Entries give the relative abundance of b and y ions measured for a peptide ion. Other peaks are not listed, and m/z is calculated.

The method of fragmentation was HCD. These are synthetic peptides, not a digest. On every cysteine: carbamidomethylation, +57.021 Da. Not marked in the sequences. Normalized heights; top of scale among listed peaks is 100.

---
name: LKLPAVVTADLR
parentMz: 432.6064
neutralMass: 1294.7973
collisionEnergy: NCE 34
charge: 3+
Mz: [175.119,242.186,288.203,403.230,474.267,523.360,575.315,622.429,674.383]
height: [46,8,100,17,23,9,68,19,22]
ann: ["y1","b2","y2","y3","y4","b5","y5","b6","y6"]

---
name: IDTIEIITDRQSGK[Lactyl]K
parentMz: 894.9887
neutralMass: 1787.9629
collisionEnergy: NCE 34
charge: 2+
Mz: [147.113,229.118,330.166,347.229,404.250,443.250,491.282,552.804,572.293,609.346,619.341,673.867,685.377,730.409,775.442,780.933,838.447,890.469,991.517,1104.601,1170.636,1217.685,1298.695,1346.727,1385.727,1442.749,1459.812,1560.859,1642.865,1675.886]
height: [18,52,87,14,12,9,10,8,45,12,4,20,13,7,36,25,12,18,76,100,5,65,4,79,5,6,13,4,5,4]
ann: ["y1","b2","b3","y2","y3","b4","y4","y9++","b5","y10++","y5","y11++","b6","y12++","y6","y13++","y14++","y7","y8","y9","b10","y10","b11","y11","b12","b13","y12","y13","b14","y14"]

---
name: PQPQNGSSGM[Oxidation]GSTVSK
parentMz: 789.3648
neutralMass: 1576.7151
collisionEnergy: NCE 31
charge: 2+
Mz: [147.113,226.119,234.145,333.213,434.261,435.205,451.230,521.293,565.273,578.314,622.294,628.283,676.809,782.371,869.403,956.435,1000.415,1013.457,1127.500,1352.611]
height: [5,100,20,5,2,1,2,1,1,5,2,1,3,6,5,4,1,9,1,1]
ann: ["y1","b2","y2","y3","y4","y9++","b4","y5","b5","y6","b6","y13++","y14++","y8","y9","y10","b10","y11","y12","y14"]